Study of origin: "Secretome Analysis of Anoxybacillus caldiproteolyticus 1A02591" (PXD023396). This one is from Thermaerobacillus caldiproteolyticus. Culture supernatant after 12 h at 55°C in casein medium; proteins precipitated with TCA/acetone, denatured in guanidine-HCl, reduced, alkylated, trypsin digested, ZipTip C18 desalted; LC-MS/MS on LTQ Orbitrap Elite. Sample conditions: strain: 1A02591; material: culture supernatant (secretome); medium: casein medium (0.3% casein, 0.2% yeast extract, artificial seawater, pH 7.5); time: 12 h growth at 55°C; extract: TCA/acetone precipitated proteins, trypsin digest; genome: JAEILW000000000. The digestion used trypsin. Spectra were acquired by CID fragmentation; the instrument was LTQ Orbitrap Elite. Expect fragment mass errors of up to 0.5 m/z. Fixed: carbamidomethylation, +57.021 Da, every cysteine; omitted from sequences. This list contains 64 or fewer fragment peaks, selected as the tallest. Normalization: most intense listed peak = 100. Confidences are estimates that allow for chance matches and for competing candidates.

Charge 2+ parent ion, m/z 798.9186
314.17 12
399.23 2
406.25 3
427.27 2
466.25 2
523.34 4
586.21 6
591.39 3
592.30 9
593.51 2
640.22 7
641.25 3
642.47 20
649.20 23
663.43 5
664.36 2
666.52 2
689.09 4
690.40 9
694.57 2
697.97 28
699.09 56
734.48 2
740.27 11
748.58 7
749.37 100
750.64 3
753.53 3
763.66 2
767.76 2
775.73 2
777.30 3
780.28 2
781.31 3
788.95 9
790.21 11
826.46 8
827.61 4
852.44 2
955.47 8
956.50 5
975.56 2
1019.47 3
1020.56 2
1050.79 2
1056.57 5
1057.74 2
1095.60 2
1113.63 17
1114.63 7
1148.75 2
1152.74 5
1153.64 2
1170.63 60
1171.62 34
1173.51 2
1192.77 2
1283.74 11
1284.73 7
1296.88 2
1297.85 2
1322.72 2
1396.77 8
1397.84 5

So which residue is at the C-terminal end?
K (lysine).

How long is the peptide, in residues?
Peptide length = 15 residues.

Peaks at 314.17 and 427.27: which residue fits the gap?
The peaks are 113.10 apart, matching leucine or isoleucine (L/I) with residue mass 113.08.

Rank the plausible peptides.
TVLIGGTEYAGEMKK (confident)

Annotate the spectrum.
314.17 (b3), 406.25 (y3), 427.27 (b4), 523.34 (b6-18), 592.30 (y5), 642.47 (b7), 663.43 (y6), 664.36 (y6 M+1), 699.09 (y13(2+)), 748.58 (y14(2+)), 753.53 (b8-18), 790.21 (precursor-18(2+)), 826.46 (y7), 827.61 (y7 M+1), 955.47 (y8), 956.50 (y8 M+1), 1056.57 (y9), 1057.74 (y9 M+1), 1095.60 (y10-18), 1113.63 (y10), 1114.63 (y10 M+1), 1170.63 (y11), 1171.62 (y11 M+1), 1283.74 (y12), 1284.73 (y12 M+1), 1322.72 (b13), 1396.77 (y13), 1397.84 (y13 M+1)

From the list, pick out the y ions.
y3, y5, y6, y7, y8, y9, y10, y11, y12, y13 and y14.

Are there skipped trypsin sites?
1; cleavage was missed after K14.

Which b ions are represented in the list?
b3, b4, b7 and b13.

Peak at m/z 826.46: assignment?
mz=826.46; ion=y7; description=the last 7 residues (YAGEMKK), charge 1+